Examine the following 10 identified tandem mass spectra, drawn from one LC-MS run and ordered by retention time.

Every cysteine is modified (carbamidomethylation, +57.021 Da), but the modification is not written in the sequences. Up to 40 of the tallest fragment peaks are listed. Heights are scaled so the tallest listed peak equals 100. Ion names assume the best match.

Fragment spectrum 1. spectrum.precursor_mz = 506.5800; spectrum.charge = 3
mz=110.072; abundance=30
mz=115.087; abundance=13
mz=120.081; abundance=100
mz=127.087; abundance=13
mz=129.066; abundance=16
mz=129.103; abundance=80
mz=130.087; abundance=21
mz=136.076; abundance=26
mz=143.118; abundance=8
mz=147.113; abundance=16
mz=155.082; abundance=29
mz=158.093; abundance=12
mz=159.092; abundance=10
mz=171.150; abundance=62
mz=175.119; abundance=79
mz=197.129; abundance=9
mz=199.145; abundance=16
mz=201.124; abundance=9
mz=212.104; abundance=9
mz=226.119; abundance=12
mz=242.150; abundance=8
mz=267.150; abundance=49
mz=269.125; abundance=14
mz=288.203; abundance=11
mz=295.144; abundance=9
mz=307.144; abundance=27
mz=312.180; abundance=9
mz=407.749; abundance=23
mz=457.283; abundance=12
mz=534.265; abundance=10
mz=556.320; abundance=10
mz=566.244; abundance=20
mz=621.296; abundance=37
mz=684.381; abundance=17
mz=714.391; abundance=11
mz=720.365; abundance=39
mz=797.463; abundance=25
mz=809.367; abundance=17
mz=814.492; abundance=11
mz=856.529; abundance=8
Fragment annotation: 147.113 = y1 +K, 307.144 = y2 +C, 566.244 = y4 +CV, 809.367 = y7 +SGV, 129.066 = b2 +AG, 129.103 = y1-H2O, 130.087 = y1-NH3
Possible sequences:
1) AGAAAGGPGVSGVCVCK - good

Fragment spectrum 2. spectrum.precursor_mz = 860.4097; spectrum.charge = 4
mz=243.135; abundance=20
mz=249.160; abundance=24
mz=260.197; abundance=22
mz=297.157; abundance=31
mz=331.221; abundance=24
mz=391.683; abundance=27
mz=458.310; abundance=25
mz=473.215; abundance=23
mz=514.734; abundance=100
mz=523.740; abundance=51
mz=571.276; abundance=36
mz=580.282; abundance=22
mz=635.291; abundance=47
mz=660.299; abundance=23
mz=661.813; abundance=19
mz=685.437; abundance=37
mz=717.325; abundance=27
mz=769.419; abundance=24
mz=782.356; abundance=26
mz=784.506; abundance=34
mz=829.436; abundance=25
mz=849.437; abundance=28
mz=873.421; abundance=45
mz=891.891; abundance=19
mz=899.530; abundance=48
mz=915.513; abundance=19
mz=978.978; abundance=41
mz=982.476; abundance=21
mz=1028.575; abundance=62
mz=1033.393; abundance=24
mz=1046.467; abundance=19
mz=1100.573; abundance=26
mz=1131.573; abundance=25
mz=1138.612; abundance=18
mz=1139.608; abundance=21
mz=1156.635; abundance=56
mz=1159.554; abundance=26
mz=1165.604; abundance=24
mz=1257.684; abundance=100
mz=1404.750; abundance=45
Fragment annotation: 260.197 = y2 +IK, 915.513 = y9, 1165.604 = y11 +SY, 873.421 = y17++, 635.291 = b5, 782.356 = b6 +F, 391.683 = b6++, 473.215 = b7++ +Y, 1046.467 = b8 +T, 523.740 = b8++, 1159.554 = b9 +L, 580.282 = b9++, 661.813 = b10++ +Y, 514.734 = b8-H2O++, 571.276 = b9-H2O++
Possible sequences:
1) DERPHFYTLYLEEPDSSGHSYGPVSSEVIK - good

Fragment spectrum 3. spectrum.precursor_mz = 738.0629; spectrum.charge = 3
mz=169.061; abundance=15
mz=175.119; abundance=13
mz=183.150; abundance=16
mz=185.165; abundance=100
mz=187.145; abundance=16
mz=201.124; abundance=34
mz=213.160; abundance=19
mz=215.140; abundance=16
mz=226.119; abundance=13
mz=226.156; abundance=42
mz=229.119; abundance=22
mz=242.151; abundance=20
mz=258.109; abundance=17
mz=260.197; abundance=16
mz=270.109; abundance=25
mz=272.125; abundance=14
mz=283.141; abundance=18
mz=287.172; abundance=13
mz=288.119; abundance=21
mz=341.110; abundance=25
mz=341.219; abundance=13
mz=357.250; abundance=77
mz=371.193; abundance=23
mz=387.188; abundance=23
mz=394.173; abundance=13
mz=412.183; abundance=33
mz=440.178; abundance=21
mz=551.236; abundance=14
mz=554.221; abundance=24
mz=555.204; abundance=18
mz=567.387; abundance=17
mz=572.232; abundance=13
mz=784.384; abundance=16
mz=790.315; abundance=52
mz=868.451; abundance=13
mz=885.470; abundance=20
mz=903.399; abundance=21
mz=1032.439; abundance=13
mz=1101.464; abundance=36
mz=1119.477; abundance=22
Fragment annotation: 260.197 = y2 +KL, 357.250 = y3 +P, 567.387 = y5 +PI, 790.315 = b7, 903.399 = b8 +I, 1032.439 = b9 +E, 1119.477 = b10 +S, 1101.464 = b10-H2O, 551.236 = b10-H2O++, 242.151 = internal AVA
Possible sequences:
1) RGTDECAIESIAVAATPIPKL - good

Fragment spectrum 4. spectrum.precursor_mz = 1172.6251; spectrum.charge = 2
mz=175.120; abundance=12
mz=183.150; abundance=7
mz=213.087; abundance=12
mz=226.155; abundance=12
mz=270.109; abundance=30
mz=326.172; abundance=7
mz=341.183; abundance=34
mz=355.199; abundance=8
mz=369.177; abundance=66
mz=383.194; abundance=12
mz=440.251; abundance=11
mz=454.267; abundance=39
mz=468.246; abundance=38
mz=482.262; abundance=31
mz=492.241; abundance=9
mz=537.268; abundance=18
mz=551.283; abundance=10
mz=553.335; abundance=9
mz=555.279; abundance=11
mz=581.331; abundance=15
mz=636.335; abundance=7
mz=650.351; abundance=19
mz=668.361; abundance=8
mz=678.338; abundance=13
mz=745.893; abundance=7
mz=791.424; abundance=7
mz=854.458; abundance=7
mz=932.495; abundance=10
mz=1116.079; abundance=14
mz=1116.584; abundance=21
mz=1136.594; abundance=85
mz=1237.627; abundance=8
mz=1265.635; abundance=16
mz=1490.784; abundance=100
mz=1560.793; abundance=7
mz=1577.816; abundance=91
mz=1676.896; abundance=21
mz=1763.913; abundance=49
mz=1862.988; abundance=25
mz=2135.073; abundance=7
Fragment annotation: 175.120 = y1 +R, 492.241 = y3 +WM, 678.338 = y5 +SV, 791.424 = y6 +I, 1136.594 = y9 +PFT, 1265.635 = y10 +E, 1490.784 = y12 +PK, 745.893 = y12++, 1577.816 = y13 +S, 1676.896 = y14 +V, 1763.913 = y15 +S, 1862.988 = y16 +V, 1116.079 = y20++, 326.172 = b3 +IPD, 383.194 = b4 +G, 482.262 = b5 +V, 581.331 = b6 +V, 668.361 = b7 +S, 854.458 = b9 +VS, 1560.793 = y13-NH3, 650.351 = b7-H2O, 183.150 = a2, 355.199 = a4, 454.267 = a5, 553.335 = a6, 213.087 = internal PD, 226.155 = internal PK, 270.109 = internal PDG, 369.177 = internal PDGV, 468.246 = internal PDGVV, 555.279 = internal PDGVVS, 1116.584 = y20++ 13C
Possible sequences:
1) IPDGVVSVSPKEPFTISVWMR - firm

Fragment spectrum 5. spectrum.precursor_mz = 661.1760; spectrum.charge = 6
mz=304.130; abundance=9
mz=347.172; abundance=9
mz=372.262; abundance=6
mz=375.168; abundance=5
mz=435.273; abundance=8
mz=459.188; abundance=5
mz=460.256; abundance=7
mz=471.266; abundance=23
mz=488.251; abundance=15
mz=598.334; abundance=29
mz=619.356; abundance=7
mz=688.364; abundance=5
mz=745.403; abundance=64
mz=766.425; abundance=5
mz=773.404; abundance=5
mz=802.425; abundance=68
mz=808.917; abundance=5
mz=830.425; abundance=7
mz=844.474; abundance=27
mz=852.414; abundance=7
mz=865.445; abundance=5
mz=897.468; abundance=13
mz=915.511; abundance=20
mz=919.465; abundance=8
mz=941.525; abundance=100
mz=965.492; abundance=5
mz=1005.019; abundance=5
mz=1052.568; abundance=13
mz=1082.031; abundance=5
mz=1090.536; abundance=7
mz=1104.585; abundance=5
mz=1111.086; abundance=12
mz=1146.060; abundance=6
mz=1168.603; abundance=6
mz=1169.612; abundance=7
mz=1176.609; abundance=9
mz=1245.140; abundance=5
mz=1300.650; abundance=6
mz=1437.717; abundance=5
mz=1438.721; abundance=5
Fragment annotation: 598.334 = y4, 745.403 = y5 +F, 802.425 = y6 +G, 915.511 = y7 +L, 1052.568 = y8 +H, 1005.019 = y16++, 1111.086 = y18++ +VI, 1176.609 = y19++ +M, 1245.140 = y20++ +H, 830.425 = y20+++, 1300.650 = y21-H2O++, 375.168 = b4-H2O, 488.251 = b5-H2O
Possible sequences:
1) AGTYLPQSYLIHEHMVITDRIENIDHLGFFIYR - good

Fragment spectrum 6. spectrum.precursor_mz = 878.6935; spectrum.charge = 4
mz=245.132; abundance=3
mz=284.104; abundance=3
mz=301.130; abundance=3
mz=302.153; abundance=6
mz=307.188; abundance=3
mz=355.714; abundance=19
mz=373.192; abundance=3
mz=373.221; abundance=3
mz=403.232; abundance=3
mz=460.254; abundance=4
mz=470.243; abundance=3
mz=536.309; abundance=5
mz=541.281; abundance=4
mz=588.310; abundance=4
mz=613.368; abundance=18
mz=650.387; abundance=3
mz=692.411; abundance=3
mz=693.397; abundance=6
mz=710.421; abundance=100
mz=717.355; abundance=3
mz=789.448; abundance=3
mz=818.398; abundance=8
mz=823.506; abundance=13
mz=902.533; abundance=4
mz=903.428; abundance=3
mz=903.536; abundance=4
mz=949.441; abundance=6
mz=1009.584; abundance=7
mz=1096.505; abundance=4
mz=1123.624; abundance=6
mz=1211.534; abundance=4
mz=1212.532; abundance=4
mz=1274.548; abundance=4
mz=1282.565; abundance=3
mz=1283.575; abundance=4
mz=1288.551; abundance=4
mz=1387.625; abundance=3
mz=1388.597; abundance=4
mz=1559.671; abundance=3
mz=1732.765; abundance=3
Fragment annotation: 403.232 = y3 +LDR, 613.368 = y5 +PL, 307.188 = y5++, 710.421 = y6 +P, 355.714 = y6++, 823.506 = y7 +L, 1009.584 = y8 +W, 1123.624 = y9 +N, 245.132 = b2 +ML, 302.153 = b3 +G, 373.192 = b4 +A, 903.428 = b10, 692.411 = y6-H2O, 693.397 = y6-NH3, 541.281 = b6-H2O, 301.130 = internal NW, 536.309 = internal PPLLD
Possible sequences:
1) MLGASVATGDVITFLDSHCEANVNWLPPLLDR - good
Probably co-isolated: KYVVGELIWNFADFMTEQSPTR/3 at m/z 877.77, with 373.221 = y3, 460.254 = y4, 588.310 = y5, 717.355 = y6, 789.448 = b7, 818.398 = y7, 902.533 = b8, 949.441 = y8, 1096.505 = y9, 1211.534 = y10

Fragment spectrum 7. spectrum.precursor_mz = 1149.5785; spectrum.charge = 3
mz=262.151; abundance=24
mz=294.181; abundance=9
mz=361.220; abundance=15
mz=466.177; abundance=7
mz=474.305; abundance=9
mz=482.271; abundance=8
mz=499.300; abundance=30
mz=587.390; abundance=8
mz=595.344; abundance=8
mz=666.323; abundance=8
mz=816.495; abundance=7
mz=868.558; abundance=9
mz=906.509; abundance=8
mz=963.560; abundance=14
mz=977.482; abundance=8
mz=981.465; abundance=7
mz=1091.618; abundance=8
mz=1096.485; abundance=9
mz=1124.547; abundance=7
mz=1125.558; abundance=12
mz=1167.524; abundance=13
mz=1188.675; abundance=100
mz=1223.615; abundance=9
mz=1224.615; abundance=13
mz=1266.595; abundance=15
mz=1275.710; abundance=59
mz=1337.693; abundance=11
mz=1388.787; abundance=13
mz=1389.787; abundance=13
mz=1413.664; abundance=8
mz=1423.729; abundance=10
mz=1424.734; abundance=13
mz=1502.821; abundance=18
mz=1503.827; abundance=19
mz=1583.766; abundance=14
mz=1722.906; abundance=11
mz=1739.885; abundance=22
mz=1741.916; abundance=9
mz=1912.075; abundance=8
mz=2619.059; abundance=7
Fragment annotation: 262.151 = y2 +SR, 361.220 = y3 +V, 474.305 = y4 +L, 587.390 = y5 +L, 816.495 = y7 +TQ, 963.560 = y8 +F, 1091.618 = y9 +Q, 1188.675 = y10 +P, 1275.710 = y11 +S, 1388.787 = y12 +L, 1502.821 = y13 +N, 1722.906 = y15 +GY, 466.177 = internal MGYN, 1389.787 = y12 13C, 1503.827 = y13 13C
Possible sequences:
1) SGSISYTELQQALSQMGYNLSPQFTQLLVSR - good

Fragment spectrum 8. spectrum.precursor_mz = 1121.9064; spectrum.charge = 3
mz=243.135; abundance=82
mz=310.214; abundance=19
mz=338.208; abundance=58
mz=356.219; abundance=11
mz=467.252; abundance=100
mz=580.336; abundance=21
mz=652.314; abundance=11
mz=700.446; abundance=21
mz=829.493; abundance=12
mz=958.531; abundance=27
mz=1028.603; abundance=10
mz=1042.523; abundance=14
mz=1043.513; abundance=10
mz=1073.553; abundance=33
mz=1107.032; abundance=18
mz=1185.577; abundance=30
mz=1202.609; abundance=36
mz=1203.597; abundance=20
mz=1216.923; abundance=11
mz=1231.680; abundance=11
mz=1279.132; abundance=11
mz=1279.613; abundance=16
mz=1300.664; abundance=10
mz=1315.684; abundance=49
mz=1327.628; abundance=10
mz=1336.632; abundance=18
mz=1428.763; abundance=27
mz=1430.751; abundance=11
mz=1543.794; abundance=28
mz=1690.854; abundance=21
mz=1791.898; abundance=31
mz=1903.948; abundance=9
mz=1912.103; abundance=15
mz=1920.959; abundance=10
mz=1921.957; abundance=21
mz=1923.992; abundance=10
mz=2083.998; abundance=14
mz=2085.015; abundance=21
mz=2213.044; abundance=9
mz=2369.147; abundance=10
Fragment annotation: 700.446 = y6, 829.493 = y7 +E, 958.531 = y8 +E, 1073.553 = y9 +D, 1202.609 = y10 +E, 1315.684 = y11 +L, 1428.763 = y12 +I, 1543.794 = y13 +D, 1690.854 = y14 +F, 1791.898 = y15 +T, 1920.959 = y16 +E, 2083.998 = y17 +Y, 1042.523 = y17++, 2213.044 = y18 +E, 1107.032 = y18++, 2369.147 = y20 +GV, 1279.132 = y22++ +ST, 338.208 = b3 +(pyro)-QIL, 467.252 = b4 +E, 580.336 = b5 +I, 1185.577 = y10-NH3, 1903.948 = y16-NH3, 1327.628 = y23-NH3++, 310.214 = a3, 243.135 = internal LE, 356.219 = internal ILE, 1921.957 = y16 13C, 2085.015 = y17 13C
Possible sequences:
1) (pyro)-QILEILNSTGVEYETFDILEDEEVRQGLK - firm

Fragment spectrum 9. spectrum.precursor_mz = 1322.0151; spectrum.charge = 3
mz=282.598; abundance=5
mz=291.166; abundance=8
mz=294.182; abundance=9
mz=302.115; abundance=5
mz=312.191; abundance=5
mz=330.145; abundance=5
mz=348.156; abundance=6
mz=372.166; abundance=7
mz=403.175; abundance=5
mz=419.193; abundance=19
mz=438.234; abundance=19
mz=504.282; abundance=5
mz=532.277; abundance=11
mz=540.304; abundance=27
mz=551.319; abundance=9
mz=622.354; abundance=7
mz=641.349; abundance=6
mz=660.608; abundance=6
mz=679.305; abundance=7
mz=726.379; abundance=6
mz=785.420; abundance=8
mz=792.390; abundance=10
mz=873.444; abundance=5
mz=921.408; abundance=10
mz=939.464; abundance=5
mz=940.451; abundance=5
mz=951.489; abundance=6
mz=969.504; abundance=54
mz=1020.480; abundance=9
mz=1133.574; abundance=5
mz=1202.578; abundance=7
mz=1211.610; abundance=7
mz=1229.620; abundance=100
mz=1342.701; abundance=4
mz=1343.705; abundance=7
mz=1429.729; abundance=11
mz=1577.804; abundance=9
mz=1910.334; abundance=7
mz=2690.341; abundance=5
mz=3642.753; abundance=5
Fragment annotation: 291.166 = y3 +GSK, 438.234 = y4 +F, 551.319 = y5 +I, 622.354 = y6 +A, 785.420 = y7 +Y, 969.504 = y9 +PS, 1229.620 = y11 +PY, 1342.701 = y12 +I, 1429.729 = y13 +S, 939.464 = y16++ +DWF, 372.166 = b3 +WGQ, 921.408 = b8, 1020.480 = b9 +V, 951.489 = y9-H2O, 1211.610 = y11-H2O, 1202.578 = b11-H2O, 294.182 = internal LTP-H2O, 302.115 = internal DW, 312.191 = internal LTP, 330.145 = internal YPS-H2O, 348.156 = internal YPS, 419.193 = internal PSYA, 532.277 = internal PSYAI, 540.304 = internal PTILD, 679.305 = internal PYPSYA, 726.379 = internal PTILDW, 1343.705 = y12 13C
Possible sequences:
1) WGQVSEAYVSLLDLTPTILDWFSIPYPSYAIFGSK - good

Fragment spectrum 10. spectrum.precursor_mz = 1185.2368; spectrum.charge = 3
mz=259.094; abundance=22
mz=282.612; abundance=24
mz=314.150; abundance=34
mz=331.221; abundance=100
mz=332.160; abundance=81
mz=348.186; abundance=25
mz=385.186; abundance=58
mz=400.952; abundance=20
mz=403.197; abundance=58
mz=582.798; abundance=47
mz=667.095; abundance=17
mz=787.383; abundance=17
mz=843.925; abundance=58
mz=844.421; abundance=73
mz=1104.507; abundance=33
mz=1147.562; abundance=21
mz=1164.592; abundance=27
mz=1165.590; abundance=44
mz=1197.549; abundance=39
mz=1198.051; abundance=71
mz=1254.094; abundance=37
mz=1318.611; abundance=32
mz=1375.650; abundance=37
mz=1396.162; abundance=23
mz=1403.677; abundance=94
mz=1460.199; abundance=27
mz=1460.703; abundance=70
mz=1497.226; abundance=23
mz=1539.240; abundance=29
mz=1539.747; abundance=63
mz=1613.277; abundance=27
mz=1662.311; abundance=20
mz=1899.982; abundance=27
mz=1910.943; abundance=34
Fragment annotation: 331.221 = y2 +RR, 1164.592 = y9, 582.798 = y9++, 787.383 = y12++ +FFD, 843.925 = y13++ +I, 1104.507 = y18++, 1197.549 = y19++ +W, 1254.094 = y20++ +L, 1318.611 = y21++ +E, 1403.677 = y23++ +GL, 1460.199 = y24++ +I, 1539.240 = y26++ +SA, 1147.562 = y9-NH3, 314.150 = internal PFS-H2O, 332.160 = internal PFS, 403.197 = internal PFSA, 844.421 = y13++ 13C, 1198.051 = y19++ 13C, 1460.703 = y24++ 13C, 1539.747 = y26++ 13C
Possible sequences:
1) MTPFSAIGLELWSMTSDIFFDNFIICADRR - good

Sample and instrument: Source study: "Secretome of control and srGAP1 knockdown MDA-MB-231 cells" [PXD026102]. Material from Homo sapiens was analysed. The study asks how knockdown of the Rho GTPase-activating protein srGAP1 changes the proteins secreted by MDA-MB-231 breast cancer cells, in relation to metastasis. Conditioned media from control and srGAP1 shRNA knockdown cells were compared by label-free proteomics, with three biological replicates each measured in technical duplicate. The sample: strain: MDA-MB-231; material: conditioned medium (secretome); health: breast cancer; time: 48 h conditioning. The proteins had been digested by trypsin. Instrument: Q Exactive HF.